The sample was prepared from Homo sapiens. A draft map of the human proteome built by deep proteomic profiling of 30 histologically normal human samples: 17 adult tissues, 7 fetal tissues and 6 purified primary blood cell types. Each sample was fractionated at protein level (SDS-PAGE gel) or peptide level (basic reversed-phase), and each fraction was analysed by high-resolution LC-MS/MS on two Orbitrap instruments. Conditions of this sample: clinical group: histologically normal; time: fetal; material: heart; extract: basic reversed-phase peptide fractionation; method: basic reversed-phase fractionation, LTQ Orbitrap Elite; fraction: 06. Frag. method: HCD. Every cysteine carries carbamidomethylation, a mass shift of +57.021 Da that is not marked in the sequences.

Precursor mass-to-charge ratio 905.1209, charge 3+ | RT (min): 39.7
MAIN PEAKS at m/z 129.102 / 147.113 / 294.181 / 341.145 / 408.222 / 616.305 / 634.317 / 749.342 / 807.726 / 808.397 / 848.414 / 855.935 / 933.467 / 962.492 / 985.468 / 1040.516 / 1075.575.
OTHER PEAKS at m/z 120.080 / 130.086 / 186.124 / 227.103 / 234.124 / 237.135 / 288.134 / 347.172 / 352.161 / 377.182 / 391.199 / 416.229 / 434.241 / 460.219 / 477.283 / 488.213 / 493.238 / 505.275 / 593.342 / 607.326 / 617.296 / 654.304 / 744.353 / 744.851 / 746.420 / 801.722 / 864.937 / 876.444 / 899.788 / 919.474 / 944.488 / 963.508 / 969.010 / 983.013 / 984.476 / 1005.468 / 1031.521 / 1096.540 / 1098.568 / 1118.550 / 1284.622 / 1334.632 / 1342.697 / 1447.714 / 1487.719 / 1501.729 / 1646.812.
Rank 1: KGTFAQLSELHCDKLHVDPENFK
Est. probability: 0.99
Also possible: -
PTMs: only the fixed ones | Elemental formula: C120H185N33O37S | Share of listed intensity explained: 82% | Backbone bonds with an ion: 16 of 22 | Stretches of unproven order: K1-G2, T3-F4, Q6-L7, S8-E9, C12-D13, P19-E20
Assigned peaks:
634.32: y5
1040.52: b18++
129.10: y1-H2O
408.22: y3
985.47: y8
341.15: internal PEN
1075.58: b10
294.18: y2
749.34: y6
855.94: b15-H2O++
147.11: y1
616.31: b6-NH3
808.40: b14++
848.41: y7
962.49: b9
933.47: b16++
120.08: immonium F
352.16: internal HVD
488.21: internal PENF
505.28: b5
864.94: b15++
493.24: y8++
744.85: b13++ 13C
1284.62: y22-NH3++
391.20: y3-NH3
617.30: y5-NH3
1098.57: y9
1031.52: b18-H2O++
984.48: y16++
130.09: y1-NH3
434.24: b4
227.10: internal PE
477.28: a5
746.42: b7
876.44: y14++
983.01: b17++
1501.73: y12
416.23: b4-H2O
1096.54: y18-NH3++
944.49: b9-H2O
744.35: b13++
237.14: internal HV
347.17: internal FAQ
377.18: internal GTFA
186.12: b2